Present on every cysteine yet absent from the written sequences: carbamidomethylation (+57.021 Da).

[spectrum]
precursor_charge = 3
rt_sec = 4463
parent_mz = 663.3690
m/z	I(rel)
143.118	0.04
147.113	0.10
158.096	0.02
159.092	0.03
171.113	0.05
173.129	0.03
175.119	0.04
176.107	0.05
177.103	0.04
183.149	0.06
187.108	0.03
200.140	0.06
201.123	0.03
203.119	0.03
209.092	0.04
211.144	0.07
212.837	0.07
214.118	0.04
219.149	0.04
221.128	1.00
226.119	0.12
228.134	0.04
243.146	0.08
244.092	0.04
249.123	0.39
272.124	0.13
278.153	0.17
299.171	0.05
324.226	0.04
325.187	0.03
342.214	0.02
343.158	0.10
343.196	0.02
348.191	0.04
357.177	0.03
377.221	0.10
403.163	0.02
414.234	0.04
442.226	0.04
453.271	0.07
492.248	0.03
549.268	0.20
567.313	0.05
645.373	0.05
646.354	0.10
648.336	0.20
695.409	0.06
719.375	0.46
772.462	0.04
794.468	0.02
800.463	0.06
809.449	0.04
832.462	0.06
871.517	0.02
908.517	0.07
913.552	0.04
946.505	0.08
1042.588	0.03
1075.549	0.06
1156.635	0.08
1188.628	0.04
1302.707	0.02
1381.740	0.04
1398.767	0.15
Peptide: TFVNKPLLENIAVGDVMK
Posterior probability: 99%
Mods: none | Formula: C90H150N22O26S | Monoisotopic mass: 1987.0812 Da | Mass error: +2.0 ppm | Intensity explained: 80% | Cleavages seen: 14 of 17 | Order taken from the database: T1-F2, N4-K5, P6-L7
Fragment annotation: 147.113 = y1; 278.153 = y2; 377.221 = y3; 492.248 = y4; 549.268 = y5; 648.336 = y6; 719.375 = y7; 832.462 = y8; 946.505 = y9; 1075.549 = y10; 1188.628 = y11; 1398.767 = y13; 249.123 = b2; 348.191 = b3; 800.463 = b7; 913.552 = b8; 1042.588 = b9; 1156.635 = b10; 1381.740 = y13-NH3; 221.128 = a2; 143.118 = int. AV-CO; 171.113 = int. AV; 183.149 = int. PL-CO; 200.140 = int. NI-CO; 211.144 = int. PL; 214.118 = int. VN; 228.134 = int. NI; 243.146 = int. NK; 244.092 = int. EN; 272.124 = int. VGD; 299.171 = int. NIA; 324.226 = int. PLL; 342.214 = int. VNK; 343.158 = int. AVGD; 357.177 = int. LEN; 403.163 = int. GDVM; 453.271 = int. PLLE; 567.313 = int. PLLEN

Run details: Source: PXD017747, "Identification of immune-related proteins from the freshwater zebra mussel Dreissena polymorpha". Sample: Dreissena polymorpha. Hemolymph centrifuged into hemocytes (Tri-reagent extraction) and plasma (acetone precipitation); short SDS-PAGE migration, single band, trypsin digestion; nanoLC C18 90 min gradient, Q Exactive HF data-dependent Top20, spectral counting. Peptides were produced with trypsin as the protease. Mass spectrometer used: Q Exactive HF.